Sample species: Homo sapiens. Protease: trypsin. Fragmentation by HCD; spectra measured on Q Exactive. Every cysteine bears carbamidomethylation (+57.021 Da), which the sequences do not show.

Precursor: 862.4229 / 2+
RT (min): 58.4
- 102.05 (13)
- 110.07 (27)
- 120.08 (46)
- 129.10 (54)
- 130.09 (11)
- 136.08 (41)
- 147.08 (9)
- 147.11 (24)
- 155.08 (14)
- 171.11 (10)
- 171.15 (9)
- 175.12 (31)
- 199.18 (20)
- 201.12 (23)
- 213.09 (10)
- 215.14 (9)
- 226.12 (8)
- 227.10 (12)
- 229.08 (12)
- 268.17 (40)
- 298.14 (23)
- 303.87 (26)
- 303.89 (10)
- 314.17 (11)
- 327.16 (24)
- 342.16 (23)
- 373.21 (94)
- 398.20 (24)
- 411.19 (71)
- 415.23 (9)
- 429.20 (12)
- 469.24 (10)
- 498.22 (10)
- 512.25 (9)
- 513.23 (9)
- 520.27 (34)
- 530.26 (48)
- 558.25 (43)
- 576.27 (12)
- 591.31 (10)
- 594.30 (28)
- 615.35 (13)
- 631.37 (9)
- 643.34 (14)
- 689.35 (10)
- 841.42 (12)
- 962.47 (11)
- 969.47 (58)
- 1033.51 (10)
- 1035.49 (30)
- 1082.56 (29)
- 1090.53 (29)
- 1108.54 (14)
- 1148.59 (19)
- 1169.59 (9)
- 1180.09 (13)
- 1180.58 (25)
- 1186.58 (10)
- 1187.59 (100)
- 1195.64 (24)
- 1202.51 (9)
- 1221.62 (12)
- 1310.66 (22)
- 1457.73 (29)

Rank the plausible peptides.
[+42.0106]-ADLSFIEDTVAFPEK
Match confidence: very strong, 99%

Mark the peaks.
147.11 y1, 373.21 y3, 520.27 y4, 591.31 y5, 1035.49 y9, 1148.59 y10, 229.08 b2, 342.16 b3, 429.20 b4, 576.27 b5, 689.35 b6, 129.10 y1-H2O, 130.09 y1-NH3, 411.19 b4-H2O, 558.25 b5-H2O, 314.17 a3, 415.23 internal-VAFP, 102.05 imm(E), 120.08 imm(F)

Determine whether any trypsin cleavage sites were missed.
No, none.

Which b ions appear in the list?
b2, b3, b4, b5 and b6.